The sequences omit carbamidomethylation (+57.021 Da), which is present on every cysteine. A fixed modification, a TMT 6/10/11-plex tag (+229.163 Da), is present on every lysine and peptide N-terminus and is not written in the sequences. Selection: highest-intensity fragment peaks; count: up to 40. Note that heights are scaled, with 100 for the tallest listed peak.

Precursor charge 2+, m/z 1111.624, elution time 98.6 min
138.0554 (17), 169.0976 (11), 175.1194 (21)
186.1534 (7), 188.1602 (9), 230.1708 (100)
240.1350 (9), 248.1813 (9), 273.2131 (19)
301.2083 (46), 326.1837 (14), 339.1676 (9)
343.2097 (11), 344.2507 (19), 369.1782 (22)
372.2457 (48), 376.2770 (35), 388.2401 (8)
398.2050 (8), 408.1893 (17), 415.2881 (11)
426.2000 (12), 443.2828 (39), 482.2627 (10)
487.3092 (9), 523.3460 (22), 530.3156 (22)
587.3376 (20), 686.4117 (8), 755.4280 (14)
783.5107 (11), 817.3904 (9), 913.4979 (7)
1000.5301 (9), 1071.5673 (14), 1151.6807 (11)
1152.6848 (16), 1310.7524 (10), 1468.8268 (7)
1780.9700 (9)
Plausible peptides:
  AAASGPASASAPAAEILLTPAR (almost certain, 99%)
PTMs: only the fixed ones; Cleavages seen: 12 of 21; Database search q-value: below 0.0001; Organism: Mus musculus; Precursor neutral mass: 2221.233 Da; Residues whose order the peaks leave open: P6-A7, S8-A9, P12-E15, I16-T19, P20-A21
What each peak is:
- 169.10: internal PA
- 175.12: y1
- 230.17: tag ion
- 240.14: internal APA
- 273.21: a1
- 301.21: b1
- 326.18: y3-NH3
- 343.21: y3
- 344.25: a2
- 369.18: internal PAAE
- 372.25: b2
- 415.29: a3
- 443.28: b3
- 482.26: internal PAAEI
- 530.32: b4
- 587.34: b5
- 755.43: b7
- 783.51: y7
- 913.50: b9
- 1000.53: b10
- 1071.57: b11
- 1151.68: y11
- 1152.68: y11 13C

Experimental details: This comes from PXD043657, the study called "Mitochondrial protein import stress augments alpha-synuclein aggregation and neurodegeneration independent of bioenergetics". The sample is from Mus musculus. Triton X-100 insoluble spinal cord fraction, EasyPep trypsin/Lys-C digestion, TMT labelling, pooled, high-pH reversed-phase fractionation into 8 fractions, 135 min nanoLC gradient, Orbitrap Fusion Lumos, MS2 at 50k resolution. Sample details: material: spinal cord, Triton X-100 insoluble fraction; extract: 0.5% Triton X-100 insoluble fraction. Digestion protease: trypsin. MS used: Orbitrap Fusion Lumos.